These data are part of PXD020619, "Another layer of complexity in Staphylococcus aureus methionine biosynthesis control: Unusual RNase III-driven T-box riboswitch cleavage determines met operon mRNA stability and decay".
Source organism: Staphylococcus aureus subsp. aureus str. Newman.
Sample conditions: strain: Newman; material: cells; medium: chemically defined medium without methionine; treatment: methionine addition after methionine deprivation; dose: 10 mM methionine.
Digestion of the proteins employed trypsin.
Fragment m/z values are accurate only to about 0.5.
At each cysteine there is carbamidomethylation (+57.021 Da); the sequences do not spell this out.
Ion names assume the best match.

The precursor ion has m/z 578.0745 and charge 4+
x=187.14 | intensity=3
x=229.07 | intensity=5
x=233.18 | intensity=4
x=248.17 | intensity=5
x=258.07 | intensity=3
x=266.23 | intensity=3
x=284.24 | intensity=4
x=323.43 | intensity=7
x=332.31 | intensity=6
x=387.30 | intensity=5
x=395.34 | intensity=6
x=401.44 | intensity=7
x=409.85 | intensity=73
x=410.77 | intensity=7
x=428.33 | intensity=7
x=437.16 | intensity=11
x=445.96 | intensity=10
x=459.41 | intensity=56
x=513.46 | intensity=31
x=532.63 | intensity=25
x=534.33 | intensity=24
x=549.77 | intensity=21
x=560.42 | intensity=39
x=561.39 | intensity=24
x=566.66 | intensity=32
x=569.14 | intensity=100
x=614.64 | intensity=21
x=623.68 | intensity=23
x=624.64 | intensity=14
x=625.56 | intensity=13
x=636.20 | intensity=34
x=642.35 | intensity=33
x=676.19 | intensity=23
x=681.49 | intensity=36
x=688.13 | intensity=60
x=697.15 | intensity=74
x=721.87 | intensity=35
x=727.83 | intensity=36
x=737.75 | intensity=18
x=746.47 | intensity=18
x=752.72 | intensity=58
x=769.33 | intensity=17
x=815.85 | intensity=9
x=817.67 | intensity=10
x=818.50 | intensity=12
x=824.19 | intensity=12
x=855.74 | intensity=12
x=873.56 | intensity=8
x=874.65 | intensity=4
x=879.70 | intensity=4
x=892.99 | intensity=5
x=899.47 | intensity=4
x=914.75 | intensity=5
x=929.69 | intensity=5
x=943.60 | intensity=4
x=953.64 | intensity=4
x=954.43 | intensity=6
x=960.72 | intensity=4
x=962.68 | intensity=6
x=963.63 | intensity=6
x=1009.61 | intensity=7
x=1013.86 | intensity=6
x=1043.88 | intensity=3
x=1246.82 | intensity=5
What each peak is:
y2: 284.24
y7: 873.56
y7^2: 437.16
y8: 960.72
y10^2: 566.66
y11^2: 623.68
y12^2: 697.15
y13^2: 746.47
y17^2: 962.68
y17^3: 642.35
b2: 187.14
b3: 258.07
b7: 681.49
b8: 818.50
b8^2: 409.85
b9^2: 459.41
b10^2: 532.63
b16^2: 824.19
b16^3: 549.77
b19^2: 1013.86
b19^3: 676.19
b20^3: 721.87
y2-H2O: 266.23
y3-H2O: 395.34
y17-H2O^2: 953.64
b9-H2O: 899.47
y13-H2O^2 or y13-NH3^2: 737.75
y7 M+1: 874.65
What it could be:
* DAAKPVVHVFIATSPIHLEHK, 0.99
Elemental formula: C107H169N29O28
Calculated mass: 2308.2692 Da
Error: -0.1 ppm
Protein: 2-isopropylmalate synthase (leuA, A6QIQ3)
Position in protein: 90-110
Taxon: Staphylococcus aureus
Precursor neutral mass: 2308.269 Da